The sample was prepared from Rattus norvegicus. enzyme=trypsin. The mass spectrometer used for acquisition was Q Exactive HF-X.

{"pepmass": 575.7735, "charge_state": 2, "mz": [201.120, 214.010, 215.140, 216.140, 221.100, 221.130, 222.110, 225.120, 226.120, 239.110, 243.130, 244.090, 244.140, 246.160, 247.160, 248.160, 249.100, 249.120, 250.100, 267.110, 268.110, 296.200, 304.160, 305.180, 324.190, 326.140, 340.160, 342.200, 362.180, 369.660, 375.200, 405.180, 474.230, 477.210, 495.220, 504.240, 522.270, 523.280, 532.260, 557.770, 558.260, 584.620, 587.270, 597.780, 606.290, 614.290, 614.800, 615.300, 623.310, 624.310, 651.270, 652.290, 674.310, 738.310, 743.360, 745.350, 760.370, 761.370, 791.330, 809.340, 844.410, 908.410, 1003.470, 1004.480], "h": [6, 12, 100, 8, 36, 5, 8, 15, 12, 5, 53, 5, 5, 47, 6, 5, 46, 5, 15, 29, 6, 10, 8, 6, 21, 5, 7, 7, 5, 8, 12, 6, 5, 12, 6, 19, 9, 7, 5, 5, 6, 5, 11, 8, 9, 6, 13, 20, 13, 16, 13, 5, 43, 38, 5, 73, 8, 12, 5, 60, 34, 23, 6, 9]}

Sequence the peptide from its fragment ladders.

The precursor appears at m/z 575.7735 with charge 2+; its neutral mass is 1149.532 Da.

Take water plus a proton (19.018) as the start and read the y series from the C-terminus:
y2 246.160: +227.142 = a gap (could be A + R, or L/I + N, or Q + V, in either order)
y3 375.200: +129.040 = E
y4 504.240: +129.040 = E
y5 651.270: +147.030 = M(+15.99)
y6 738.310: +87.040 = S
y7 809.340: +71.030 = A
y8 908.410: +99.070 = V
From the final y ion to the full peptide (MH+): 242.13 = a gap (could be E + L/I, or K + N, in either order)

Stepping through the b ions from the N-terminus, beginning from a proton (1.007):
b2 243.130: +242.123 = a gap (could be E + L/I, or K + N, in either order)
b3 342.200: +99.070 = V

Partial sequence: [242.123]VASM[Oxidation]EE[227.142].

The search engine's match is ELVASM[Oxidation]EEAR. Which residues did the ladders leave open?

- EL: calculated 242.127, observed 242.123
- AR: calculated 227.138, observed 227.142
The peptide's calculated mass is 1149.534 Da.

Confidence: 0.99
Matched peaks:
  215.140 a2
  225.120 b2-H2O
  243.130 b2
  246.160 y2
  324.190 b3-H2O
  326.140 y5²⁺
  342.200 b3
  369.660 y6²⁺
  375.200 y3
  405.180 y7²⁺
  504.240 y4
  651.270 y5
  674.310 y6-CH4SO
  738.310 y6
  745.350 y7-CH4SO
  791.330 y7-H2O
  809.340 y7
  844.410 y8-CH4SO
  908.410 y8
  1003.470 y9-H2O
  1004.480 y9-NH3